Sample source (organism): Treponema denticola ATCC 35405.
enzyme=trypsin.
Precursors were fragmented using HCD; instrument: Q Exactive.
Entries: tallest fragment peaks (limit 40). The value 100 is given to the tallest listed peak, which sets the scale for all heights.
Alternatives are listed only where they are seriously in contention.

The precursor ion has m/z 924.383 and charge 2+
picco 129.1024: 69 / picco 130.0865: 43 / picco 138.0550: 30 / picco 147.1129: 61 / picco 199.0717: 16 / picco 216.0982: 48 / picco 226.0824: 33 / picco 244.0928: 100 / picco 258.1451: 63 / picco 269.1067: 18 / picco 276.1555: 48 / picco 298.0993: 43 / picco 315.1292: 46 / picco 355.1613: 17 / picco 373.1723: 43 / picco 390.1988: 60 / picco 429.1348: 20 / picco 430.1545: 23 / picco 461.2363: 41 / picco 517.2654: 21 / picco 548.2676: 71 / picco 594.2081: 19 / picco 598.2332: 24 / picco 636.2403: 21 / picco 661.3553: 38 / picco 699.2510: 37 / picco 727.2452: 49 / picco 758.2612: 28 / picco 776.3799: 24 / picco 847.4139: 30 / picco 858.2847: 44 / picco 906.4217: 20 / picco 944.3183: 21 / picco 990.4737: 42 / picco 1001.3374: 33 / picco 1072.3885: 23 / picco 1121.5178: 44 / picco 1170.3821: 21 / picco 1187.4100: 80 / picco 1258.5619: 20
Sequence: NEADC(cam)HME(me)ADISANEK
Posterior probability: 0.90
Cleavages seen: 14 of 15
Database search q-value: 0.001
Protein match: Pathogen-specific surface antigen, putative (TDE_1511, Q73MJ7)
Protein's organism: Treponema denticola
Peaks accounted for:
m/z 244.0928: b2
m/z 1187.4100: b10
m/z 548.2676: y5
m/z 129.1024: y1-H2O
m/z 258.1451: y2-H2O
m/z 147.1129: y1
m/z 390.1988: y3
m/z 727.2452: b6
m/z 216.0982: a2
m/z 276.1555: y2
m/z 315.1292: b3
m/z 1121.5178: y10
m/z 858.2847: b7
m/z 373.1723: y3-NH3
m/z 130.0865: y1-NH3
m/z 298.0993: b3-NH3
m/z 990.4737: y9
m/z 461.2363: y4
m/z 661.3553: y6
m/z 699.2510: a6
m/z 226.0824: b2-H2O
m/z 1001.3374: b8
m/z 847.4139: y8
m/z 776.3799: y7
m/z 1072.3885: b9
m/z 430.1545: b4
m/z 1170.3821: b10-NH3
m/z 1258.5619: y11
m/z 429.1348: int C(cam)HM
m/z 594.2081: b10++
m/z 269.1067: int HM